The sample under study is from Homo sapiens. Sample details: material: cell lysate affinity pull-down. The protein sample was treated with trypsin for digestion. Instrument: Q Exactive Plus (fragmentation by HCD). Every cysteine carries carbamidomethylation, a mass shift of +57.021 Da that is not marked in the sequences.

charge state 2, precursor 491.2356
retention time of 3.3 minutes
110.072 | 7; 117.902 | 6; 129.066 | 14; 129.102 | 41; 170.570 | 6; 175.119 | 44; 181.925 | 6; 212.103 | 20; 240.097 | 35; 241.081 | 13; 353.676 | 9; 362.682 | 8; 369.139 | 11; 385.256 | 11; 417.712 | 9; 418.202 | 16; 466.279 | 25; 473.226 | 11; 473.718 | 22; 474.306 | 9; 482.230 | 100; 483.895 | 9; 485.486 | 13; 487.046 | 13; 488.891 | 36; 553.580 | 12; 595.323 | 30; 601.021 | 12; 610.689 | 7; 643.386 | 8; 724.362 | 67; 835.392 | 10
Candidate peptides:
#1 QEEEYKR (65%)
#2 EQEEYKR (30%)
Peaks accounted for (top candidate): y1 175.119, b2-H2O 240.097, b2-NH3 241.081, y5-H2O 2+ 353.676, y5 2+ 362.682, b3-H2O 369.139, y6-H2O 2+ 418.202, y3 466.279, parent-H2O 2+ 482.230, y4 595.323, y5 724.362, y6-H2O 835.392